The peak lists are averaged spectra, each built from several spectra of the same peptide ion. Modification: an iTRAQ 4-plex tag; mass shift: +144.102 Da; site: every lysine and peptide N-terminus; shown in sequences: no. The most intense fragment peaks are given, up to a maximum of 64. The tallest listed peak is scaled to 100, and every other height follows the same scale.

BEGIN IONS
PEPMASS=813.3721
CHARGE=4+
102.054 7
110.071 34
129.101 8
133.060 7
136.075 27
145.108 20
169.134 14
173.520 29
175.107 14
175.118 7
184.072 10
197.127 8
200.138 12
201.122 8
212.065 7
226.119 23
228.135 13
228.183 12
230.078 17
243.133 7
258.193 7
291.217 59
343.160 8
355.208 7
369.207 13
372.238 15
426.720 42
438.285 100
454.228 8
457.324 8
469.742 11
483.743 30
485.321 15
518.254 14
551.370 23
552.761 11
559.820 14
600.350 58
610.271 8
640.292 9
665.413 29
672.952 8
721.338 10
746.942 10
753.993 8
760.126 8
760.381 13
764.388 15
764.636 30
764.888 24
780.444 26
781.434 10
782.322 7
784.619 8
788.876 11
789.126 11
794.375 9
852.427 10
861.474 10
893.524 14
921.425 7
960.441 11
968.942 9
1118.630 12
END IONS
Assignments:
291.22,y_1 +K
438.29,y_2 +F
551.37,y_3 +I
665.41,y_4 +N
780.44,y_5 +D
893.52,y_6 +I
1118.63,y_8 +PQ
559.82,y_8^2+
258.19,b_1 +L
372.24,b_2 +N
485.32,b_3 +I
600.35,b_4 +D
369.21,b_5^2+ +H
852.43,b_6 +D
426.72,b_6^2+
483.74,b_7^2+ +N
355.21,b_2-17
518.25,b_8-98^2+
457.32,a_3
788.88,precursor-98^4+
200.14,int. NI-28
226.12,int. PQ
228.14,int. NI
230.08,int. DN
343.16,int. NID
454.23,int. PQID
110.07,Imm-H
145.11,intact tag
781.43,y_5 13C
789.13,precursor-98^4+ 13C
Putative peptide: LNIDHDNS[Phospho]SDDNDKT[Phospho]PQIDNIFK
Probability correct: 0.50
Not ruled out: LNIDHDNS[Phospho]S[Phospho]DDNDKTPQIDNIFK (confidence 0.35); LNIDHDNSS[Phospho]DDNDKT[Phospho]PQIDNIFK (confidence 0.15)
The site of the modification is ambiguous.

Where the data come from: The analysed material came from Plasmodium falciparum. Fragmentation | HCD.